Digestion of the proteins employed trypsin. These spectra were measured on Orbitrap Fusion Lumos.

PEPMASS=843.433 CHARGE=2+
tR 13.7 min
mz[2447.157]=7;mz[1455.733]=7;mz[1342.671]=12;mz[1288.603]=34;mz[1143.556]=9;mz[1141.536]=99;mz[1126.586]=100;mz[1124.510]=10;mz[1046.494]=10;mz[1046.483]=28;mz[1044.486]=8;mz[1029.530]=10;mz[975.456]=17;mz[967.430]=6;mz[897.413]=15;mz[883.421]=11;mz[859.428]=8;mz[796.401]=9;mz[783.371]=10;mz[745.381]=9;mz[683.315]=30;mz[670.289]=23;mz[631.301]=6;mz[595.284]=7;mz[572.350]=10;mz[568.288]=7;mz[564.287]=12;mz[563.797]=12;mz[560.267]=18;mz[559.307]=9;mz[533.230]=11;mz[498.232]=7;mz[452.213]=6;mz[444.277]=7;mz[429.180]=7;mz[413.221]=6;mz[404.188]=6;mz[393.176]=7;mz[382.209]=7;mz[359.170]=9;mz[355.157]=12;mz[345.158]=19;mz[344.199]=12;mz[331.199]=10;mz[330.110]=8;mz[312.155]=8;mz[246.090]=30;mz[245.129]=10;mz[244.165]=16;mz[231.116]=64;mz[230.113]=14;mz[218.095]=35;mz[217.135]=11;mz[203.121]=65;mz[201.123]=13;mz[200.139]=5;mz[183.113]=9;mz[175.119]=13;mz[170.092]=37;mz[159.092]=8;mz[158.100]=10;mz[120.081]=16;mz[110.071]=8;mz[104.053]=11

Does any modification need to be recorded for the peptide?
None to report.

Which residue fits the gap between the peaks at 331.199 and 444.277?
The gap equals 113.078 and corresponds to leucine or isoleucine (L/I), which has a residue mass of 113.084.

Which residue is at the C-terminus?
K (lysine).

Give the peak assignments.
{"104.053": "imm M", "159.092": "imm W", "203.121": "a2", "231.116": "b2", "244.165": "y2", "331.199": "y3", "344.199": "b3", "382.209": "int. PGLN", "413.221": "b4-H2O", "444.277": "y4", "559.307": "y5", "560.267": "b5", "563.797": "y10++", "568.288": "int. PGLNW", "683.315": "int. PGLNWD", "745.381": "y6", "859.428": "y7", "1029.530": "y9", "1126.586": "y10", "1342.671": "y12", "1455.733": "y13"}

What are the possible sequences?
MVISEPGLNWDISPK
Reliability: 0.99

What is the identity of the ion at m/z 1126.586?
It is y10 at m/z 1126.586: the last 10 residues (PGLNWDISPK), charge 1+.

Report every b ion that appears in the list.
b2, b3 and b5.